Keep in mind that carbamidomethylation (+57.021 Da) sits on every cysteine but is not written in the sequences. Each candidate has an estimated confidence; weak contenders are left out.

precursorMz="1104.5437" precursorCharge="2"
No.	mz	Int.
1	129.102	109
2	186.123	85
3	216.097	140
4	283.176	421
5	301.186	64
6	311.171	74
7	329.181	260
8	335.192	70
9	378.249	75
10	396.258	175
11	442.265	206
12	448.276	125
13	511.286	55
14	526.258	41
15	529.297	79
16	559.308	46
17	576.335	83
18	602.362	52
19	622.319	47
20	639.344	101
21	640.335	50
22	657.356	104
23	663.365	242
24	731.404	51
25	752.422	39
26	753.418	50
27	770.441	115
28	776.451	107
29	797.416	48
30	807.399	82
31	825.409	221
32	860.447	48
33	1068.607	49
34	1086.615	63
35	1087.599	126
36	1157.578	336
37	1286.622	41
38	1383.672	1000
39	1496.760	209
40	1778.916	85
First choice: GGGEEPGKLPEPAEEESQVLR
Confidence: probable
Modifications: none; Molecular formula: C93H150N26O36; Calculated mass: 2207.0706 Da; Matched intensity: 56%; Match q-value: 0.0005; Neutral mass: 2207.073 Da; Stretches of unproven order: G1-E5, P6-K8, P12-E14, S17-R21
Annotation: 1383.67 = y12, 283.18 = internal PGK, 1157.58 = y10, 825.41 = b9, 1496.76 = y13, 396.26 = internal PGKL, 216.10 = internal SQ, 1778.92 = y16, 186.12 = internal GK, 807.40 = b9-H2O, 602.36 = y5, 731.40 = y6, 797.42 = a9, 860.45 = y7, 1286.62 = y11, 526.26 = b11^2+

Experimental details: The protease here was trypsin. What were the spectra measured on? Orbitrap Fusion Lumos.